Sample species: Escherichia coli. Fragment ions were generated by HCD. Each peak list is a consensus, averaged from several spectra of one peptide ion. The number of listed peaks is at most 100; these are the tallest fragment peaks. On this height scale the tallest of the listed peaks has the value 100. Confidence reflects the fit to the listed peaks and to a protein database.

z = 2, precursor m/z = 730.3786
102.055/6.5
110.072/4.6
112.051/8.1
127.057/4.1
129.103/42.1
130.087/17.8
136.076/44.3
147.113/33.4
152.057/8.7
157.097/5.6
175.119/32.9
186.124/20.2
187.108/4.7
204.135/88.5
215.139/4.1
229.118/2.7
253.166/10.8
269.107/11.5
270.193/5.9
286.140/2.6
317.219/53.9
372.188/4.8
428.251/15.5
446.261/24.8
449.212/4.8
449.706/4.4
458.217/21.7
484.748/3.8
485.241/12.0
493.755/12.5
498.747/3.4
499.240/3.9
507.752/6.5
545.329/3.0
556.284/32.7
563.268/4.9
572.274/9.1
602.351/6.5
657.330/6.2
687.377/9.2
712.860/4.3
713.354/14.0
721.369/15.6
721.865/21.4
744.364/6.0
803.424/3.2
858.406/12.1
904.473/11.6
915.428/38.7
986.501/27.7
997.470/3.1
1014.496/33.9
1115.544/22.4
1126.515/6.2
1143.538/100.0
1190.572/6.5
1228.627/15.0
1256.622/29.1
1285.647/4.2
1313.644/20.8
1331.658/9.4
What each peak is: y1 147.113; y2 204.135; y3 317.219; y4 446.261; y5 545.329; y6 602.351; y8 803.424; y9 904.473; y12 1190.572; b2 270.193; b5 556.284; b6 657.330; b7 744.364; b8 858.406; b9 915.428; b9 2+ 458.217; b10 1014.496; b10 2+ 507.752; b11 1143.538; b11 2+ 572.274; b12 1256.622; b13 1313.644; y1-H2O 129.103; y1-NH3 130.087; y2-H2O 186.124; y2-NH3 187.108; y4-H2O 428.251; b2-NH3 253.166; b9-H2O 2+ 449.212; b9-NH3 2+ 449.706; b10-NH3 997.470; b10-H2O 2+ 498.747; b10-NH3 2+ 499.240; b11-NH3 1126.515; b11-H2O 2+ 563.268; a10 986.501; a11 1115.544; a12 1228.627; a13 1285.647; precursor-H2O 2+ 721.369; precursor-NH3 2+ 721.865; int. GV 157.097; int. VE 229.118; int. GVE 286.140; imm(E) 102.055
Peptide call: LRNGDTSNGVELGK (confidence 0.99)
Modifications: none
Formula: C59H102N20O23
Monoisotopic mass: 1458.7427 Da
Share of listed intensity explained: 81%
Protein: ATP-dependent Clp protease ATP-binding subunit ClpX (clpX, P0A6H1)
Residues: 99-112
Order not fixed by the main ion series: L1-R2, N3-D5